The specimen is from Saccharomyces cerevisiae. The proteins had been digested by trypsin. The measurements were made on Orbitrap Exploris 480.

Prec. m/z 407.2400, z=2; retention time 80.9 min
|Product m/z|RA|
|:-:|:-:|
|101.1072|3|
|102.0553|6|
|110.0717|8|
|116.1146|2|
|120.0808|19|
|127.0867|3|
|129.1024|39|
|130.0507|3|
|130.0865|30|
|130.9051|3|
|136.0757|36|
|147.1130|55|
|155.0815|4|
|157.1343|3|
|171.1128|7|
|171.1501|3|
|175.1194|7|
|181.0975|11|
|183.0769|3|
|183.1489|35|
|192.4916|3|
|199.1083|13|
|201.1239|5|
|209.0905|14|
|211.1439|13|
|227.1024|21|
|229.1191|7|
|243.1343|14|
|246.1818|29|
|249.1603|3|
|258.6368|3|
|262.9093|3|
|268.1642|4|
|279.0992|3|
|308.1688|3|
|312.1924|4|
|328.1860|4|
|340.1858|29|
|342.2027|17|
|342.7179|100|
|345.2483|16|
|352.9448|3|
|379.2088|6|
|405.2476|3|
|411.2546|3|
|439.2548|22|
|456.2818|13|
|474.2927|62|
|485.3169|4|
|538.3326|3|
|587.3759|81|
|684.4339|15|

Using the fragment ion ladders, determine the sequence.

From precursor m/z 407.2400 and charge 2+, the neutral mass comes to 812.465 Da.

y series, reading in from the C-terminus, initial value water plus a proton (19.018):
y1 147.1130: +128.0952 = K
y2 246.1818: +99.0688 = V
y3 345.2483: +99.0665 = V
y4 474.2927: +129.0444 = E
y5 587.3759: +113.0832 = L/I
y6 684.4339: +97.0580 = P
Step from the final y ion to the whole peptide (MH+): 129.04 = a gap consistent with E

b series, read from the N-terminus, starting from a proton (1.007):
b1 130.0507: +129.0434 = a gap consistent with E
b2 227.1024: +97.0517 = P
b3 340.1858: +113.0834 = L/I

Result: [129.0434]PLEVVK, incomplete where a mass is shown. L stands for leucine or isoleucine, which have the same mass.

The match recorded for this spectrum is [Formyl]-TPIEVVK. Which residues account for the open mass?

129.0434: [Formyl]-T, 129.043 by calculation
Whole peptide: calculated 812.464 Da, measured 812.465.

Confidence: fairly high, 90%
Annotated peaks: 147.1130 -> y1; 246.1818 -> y2; 345.2483 -> y3; 474.2927 -> y4; 587.3759 -> y5; 684.4339 -> y6; 342.7179 -> y6++; 130.0507 -> b1; 227.1024 -> b2; 340.1858 -> b3; 129.1024 -> y1-H2O; 130.0865 -> y1-NH3; 456.2818 -> y4-H2O; 209.0905 -> b2-H2O; 102.0553 -> a1; 199.1083 -> a2; 312.1924 -> a3; 183.1489 -> int. PI-CO; 201.1239 -> int. EV-CO; 211.1439 -> int. PI; 229.1191 -> int. EV; 243.1343 -> int. IE; 328.1860 -> int. EVV; 342.2027 -> int. IEV; 439.2548 -> int. PIEV; 101.1072 -> immonium K